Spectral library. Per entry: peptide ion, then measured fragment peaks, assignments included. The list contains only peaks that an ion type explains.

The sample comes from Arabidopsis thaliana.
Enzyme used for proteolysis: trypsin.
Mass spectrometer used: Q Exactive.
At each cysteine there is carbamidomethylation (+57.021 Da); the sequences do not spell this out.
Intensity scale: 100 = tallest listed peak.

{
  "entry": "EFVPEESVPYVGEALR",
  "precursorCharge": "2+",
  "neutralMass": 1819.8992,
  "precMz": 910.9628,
  "peak_list": [[1445.737,44,"y13"],[1348.694,5,"y12"],[1219.638,12,"y11"],[1090.598,13,"y10"],[1003.565,8,"y9"],[904.494,100,"y8"],[887.466,2,"y8-NH3"],[807.439,3,"y7"],[723.874,4,"y13^2 M+1"],[723.374,3,"y13^2"],[714.365,2,"y13-H2O^2"],[644.379,2,"y6"],[545.308,7,"y5"],[542.249,5,"PEESV internal"],[443.179,9,"PEES internal"],[376.188,2,"b3"],[359.242,3,"y3"],[356.147,26,"PEE internal"],[277.120,28,"b2"],[259.111,7,"b2-H2O"],[249.125,21,"a2"],[227.104,18,"PE internal"],[199.109,7,"PE-CO internal"],[175.120,4,"y1"],[120.082,3,"imm. F"]]
}
Chance of being right: 99%

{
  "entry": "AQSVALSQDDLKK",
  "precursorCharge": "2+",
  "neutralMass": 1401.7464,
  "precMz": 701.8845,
  "peak_list": [[1203.666,71,"y11"],[1116.632,24,"y10"],[1017.564,100,"y9"],[999.551,7,"y9-H2O"],[946.526,58,"y8"],[833.441,72,"y7"],[746.408,11,"y6"],[618.351,11,"y5"],[602.338,8,"y11^2"],[503.322,13,"y4"],[446.156,10,"SQDD internal"],[388.294,14,"y3"],[369.178,9,"b4-NH3"],[368.195,21,"b4-H2O"],[287.136,35,"b3"],[275.210,14,"y2"],[270.106,6,"b3-NH3"],[269.126,54,"b3-H2O"],[258.147,15,"SVA internal"],[216.099,13,"QS internal"],[200.104,77,"b2"],[187.109,11,"SV internal"],[183.078,40,"b2-NH3"],[172.108,5,"a2"],[159.114,11,"SV-CO internal"],[147.114,10,"y1"],[130.088,10,"y1-NH3"],[129.103,32,"y1-H2O"]]
}
Chance of being right: 99%

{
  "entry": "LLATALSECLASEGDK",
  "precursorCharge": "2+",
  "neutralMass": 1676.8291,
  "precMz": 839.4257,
  "peak_list": [[1451.676,33,"y14"],[1380.643,26,"y13"],[1279.583,33,"y12"],[1208.565,50,"y11"],[1095.469,100,"y10"],[1008.434,31,"y9"],[879.388,30,"y8"],[719.358,24,"y7"],[606.278,32,"y6"],[535.239,42,"y5"],[452.290,17,"b5-H2O"],[381.252,14,"b4-H2O"],[357.216,15,"LATA internal"],[319.164,21,"y3"],[298.215,16,"b3"],[290.081,14,"EC internal"],[286.178,13,"LAT internal"],[268.168,19,"LAT-H2O internal"],[244.131,17,"y2-H2O"],[227.177,71,"b2"],[201.125,21,"LS internal"],[199.182,70,"a2"],[183.114,14,"LS-H2O internal"],[173.129,13,"LS-CO internal"],[173.093,22,"AT internal"],[159.078,16,"AS internal"],[155.082,17,"AT-H2O internal"],[147.113,33,"y1"],[133.044,25,"imm. C(cam)"],[130.088,26,"y1-NH3"],[129.103,58,"y1-H2O"]]
}
Chance of being right: 99%